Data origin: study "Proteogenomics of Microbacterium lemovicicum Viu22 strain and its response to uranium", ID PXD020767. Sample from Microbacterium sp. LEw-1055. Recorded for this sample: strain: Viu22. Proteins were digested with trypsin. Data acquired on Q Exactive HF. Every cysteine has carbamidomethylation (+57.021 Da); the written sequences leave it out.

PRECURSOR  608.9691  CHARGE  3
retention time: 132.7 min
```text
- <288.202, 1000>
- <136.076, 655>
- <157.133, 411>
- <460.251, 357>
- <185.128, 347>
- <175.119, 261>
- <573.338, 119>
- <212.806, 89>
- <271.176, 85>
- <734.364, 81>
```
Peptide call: MNVFPDFGSLSGIGDLR [90%]
Calculated monoisotopic mass: 1823.8876 Da
Error: -1.2 ppm
Matched intensity: 54%
Bond coverage: 4 of 16
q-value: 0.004
Neutral mass: 1823.885 Da
Annotated peaks:
```text
- <288.202, 1000> y2+
- <136.076, 655> ?
- <157.133, 411> ?
- <460.251, 357> y4+
- <185.128, 347> ?
- <175.119, 261> y1+
- <573.338, 119> y5+
- <212.806, 89> ?
- <271.176, 85> y2-NH3+
- <734.364, 81> ?
```